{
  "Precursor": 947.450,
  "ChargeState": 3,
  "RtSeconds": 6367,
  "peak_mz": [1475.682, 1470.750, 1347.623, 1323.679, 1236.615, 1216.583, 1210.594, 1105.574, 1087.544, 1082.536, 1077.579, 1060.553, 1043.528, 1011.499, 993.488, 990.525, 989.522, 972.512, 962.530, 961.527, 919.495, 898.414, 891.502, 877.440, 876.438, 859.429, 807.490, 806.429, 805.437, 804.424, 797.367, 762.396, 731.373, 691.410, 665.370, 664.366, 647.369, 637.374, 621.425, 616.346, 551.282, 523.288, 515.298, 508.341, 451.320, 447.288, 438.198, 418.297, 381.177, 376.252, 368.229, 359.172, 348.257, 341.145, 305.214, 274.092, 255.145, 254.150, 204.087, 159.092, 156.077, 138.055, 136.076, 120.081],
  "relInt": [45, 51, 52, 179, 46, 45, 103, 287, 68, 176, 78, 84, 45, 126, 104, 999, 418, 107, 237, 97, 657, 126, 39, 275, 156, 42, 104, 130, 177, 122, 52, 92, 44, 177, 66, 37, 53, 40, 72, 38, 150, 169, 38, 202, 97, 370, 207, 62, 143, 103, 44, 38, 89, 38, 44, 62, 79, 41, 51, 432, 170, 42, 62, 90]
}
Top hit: [+304.2071]-AAPFNNWMEGAMEDLQDTFIVH - 0.99
Modified residues: a TMTpro tag on the N-terminus
Chemical formula: C121[13C]7H187N29[15N]2O38S2
Intensity explained: 37%
Protein's organism: Rattus norvegicus
Precursor neutral mass: 2839.328 Da
Termini: one end was not made by the enzyme
Residues the ladder does not order: P3-F4, G10-A11
Interpreted peaks: 120.081 -> immonium F, 156.077 -> y1, 159.092 -> immonium W, 255.145 -> y2, 305.214 -> intact tag, 348.257 -> a1, 359.172 -> internal PFN, 368.229 -> y3, 376.252 -> b1, 447.288 -> b2, 515.298 -> y4, 616.346 -> y5, 691.410 -> b4, 731.373 -> y6, 859.429 -> y7, 891.502 -> a6, 919.495 -> b6, 972.512 -> y8, 1077.579 -> a7, 1087.544 -> y9, 1105.574 -> b7, 1216.583 -> y10, 1236.615 -> b8, 1347.623 -> y11, 1475.682 -> y13

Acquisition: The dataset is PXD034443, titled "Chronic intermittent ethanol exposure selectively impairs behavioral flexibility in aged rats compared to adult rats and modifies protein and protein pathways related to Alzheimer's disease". The analysed material came from Rattus norvegicus. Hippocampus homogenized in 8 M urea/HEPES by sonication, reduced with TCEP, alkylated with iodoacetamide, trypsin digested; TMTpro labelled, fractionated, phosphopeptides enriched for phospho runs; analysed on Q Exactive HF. Recorded for this sample: material: hippocampus; time: young adult (8 weeks old at start); tmt mix: ethanol gavage and water gavage rats; fraction: 24. Digestion of the proteins employed trypsin. The mass spectrometer used for acquisition was Q Exactive HF.